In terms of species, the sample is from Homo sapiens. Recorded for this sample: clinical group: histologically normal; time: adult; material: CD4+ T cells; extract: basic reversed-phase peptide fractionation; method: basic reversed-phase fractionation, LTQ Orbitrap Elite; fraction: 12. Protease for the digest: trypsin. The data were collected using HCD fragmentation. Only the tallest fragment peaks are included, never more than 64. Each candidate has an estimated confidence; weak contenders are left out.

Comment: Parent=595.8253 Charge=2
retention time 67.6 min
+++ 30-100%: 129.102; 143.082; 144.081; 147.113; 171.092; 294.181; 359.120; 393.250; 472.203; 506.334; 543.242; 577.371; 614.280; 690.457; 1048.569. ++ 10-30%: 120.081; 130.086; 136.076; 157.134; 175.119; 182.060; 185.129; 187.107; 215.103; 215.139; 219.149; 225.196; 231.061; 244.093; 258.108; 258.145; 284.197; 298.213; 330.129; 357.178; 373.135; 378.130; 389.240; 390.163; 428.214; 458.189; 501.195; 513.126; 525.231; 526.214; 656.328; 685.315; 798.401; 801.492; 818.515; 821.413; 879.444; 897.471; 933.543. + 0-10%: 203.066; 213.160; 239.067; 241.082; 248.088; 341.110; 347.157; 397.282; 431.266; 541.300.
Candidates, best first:
- (carb)-VDDQIAIVFK, probability 99%
Modified residues: carbamylation on the N-terminus | Elemental formula: C54H87N13O17 | Precursor mass error: +1.5 ppm | Intensity explained: 67% | Bonds covered: 9 of 9
Interpreted peaks:
  120.081 F immonium
  129.102 y1-H2O
  130.086 y1-NH3
  143.082 b1
  147.113 y1
  157.134 internal IA-CO
  185.129 internal IA
  203.066 internal DD-CO
  213.160 internal IV
  231.061 internal DD
  244.093 internal DQ
  258.108 b2
  284.197 internal AIV
  294.181 y2
  298.213 internal IAI
  357.178 internal DQI
  359.120 internal DDQ
  373.135 b3
  393.250 y3
  397.282 internal IAIV
  428.214 internal DQIA
  431.266 internal AIVF
  472.203 internal DDQI
  501.195 b4
  506.334 y4
  577.371 y5
  614.280 b5
  685.315 b6
  690.457 y6
  798.401 b7
  801.492 y7-NH3
  818.515 y7
  897.471 b8
  933.543 y8
  1048.569 y9